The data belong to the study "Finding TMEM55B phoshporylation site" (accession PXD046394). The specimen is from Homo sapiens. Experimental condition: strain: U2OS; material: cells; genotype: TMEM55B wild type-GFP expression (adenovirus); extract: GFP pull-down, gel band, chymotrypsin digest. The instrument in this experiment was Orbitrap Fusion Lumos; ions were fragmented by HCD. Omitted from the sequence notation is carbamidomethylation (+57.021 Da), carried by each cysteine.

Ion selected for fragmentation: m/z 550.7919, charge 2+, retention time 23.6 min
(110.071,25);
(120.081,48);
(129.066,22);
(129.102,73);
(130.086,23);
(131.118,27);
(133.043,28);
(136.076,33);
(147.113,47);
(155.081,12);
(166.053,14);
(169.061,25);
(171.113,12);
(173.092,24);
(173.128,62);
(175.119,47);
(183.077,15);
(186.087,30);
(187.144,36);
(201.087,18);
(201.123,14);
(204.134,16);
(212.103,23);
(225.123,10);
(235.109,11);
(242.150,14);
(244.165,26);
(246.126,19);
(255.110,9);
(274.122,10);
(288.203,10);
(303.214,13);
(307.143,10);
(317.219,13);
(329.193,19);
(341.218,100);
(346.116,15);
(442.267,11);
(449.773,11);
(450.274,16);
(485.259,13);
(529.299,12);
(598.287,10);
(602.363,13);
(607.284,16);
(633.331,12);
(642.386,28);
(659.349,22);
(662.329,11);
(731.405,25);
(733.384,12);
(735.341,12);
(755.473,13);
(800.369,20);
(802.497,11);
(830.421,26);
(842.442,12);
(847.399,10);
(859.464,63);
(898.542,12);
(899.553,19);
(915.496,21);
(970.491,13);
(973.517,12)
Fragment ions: y1-H2O 129.102, y1-NH3 130.086, immonium C(cam) 133.043, y1 147.113, b2-NH3 169.061, b2 186.087, y2 244.165, y3 341.218, b3 346.116, y4 442.267, y5 529.299, y6 642.386, y7 755.473, y8 915.496
ID: GQCILSTPPK (prob. 99%)
Modified residues: only the fixed ones
Monoisotopic mass: 1099.5696 Da
Mass error: -0.3 ppm
Protein's organism: Homo sapiens
Order not fixed by the main ion series: G1-Q2